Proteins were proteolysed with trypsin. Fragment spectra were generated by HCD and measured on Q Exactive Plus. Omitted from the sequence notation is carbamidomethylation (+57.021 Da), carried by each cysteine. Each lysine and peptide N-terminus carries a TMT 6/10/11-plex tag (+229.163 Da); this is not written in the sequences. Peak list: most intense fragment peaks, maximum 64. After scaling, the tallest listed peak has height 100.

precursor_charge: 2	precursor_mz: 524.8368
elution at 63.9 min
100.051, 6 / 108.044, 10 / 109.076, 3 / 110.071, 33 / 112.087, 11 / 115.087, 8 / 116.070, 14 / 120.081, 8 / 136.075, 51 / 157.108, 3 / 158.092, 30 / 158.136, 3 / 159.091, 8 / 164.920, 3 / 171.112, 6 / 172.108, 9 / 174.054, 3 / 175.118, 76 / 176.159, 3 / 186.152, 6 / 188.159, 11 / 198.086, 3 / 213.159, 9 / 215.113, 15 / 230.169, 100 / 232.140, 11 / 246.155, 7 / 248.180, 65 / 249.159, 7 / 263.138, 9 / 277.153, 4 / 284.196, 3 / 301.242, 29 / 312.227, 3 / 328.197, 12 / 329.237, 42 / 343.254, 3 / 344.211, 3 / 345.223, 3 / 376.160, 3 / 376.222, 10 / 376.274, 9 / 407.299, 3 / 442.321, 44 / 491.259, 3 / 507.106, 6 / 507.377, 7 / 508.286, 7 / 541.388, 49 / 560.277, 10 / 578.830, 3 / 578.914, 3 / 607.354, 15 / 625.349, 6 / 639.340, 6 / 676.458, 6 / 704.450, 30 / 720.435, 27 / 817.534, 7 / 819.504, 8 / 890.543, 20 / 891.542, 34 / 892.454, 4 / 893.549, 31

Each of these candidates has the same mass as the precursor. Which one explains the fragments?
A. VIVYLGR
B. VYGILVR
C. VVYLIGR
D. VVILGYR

A, that is, VIVYLGR.

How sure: almost certain
Matched peaks: 112.09: imm R-NH3, 136.08: imm Y, 157.11: y1-H2O, 158.09: y1-NH3, 171.11: internal LG, 175.12: y1, 213.16: internal IV, 215.11: y2-NH3, 230.17: cleaved tag, 232.14: y2, 249.16: internal YL-CO, 263.14: internal VY, 277.15: internal YL, 301.24: a1, 328.20: y3-NH3, 329.24: b1, 345.22: y3, 376.22: internal IVY, 442.32: b2, 491.26: y4-NH3, 508.29: y4, 541.39: b3, 607.35: y5, 676.46: a4, 704.45: b4, 720.44: y6, 817.53: b5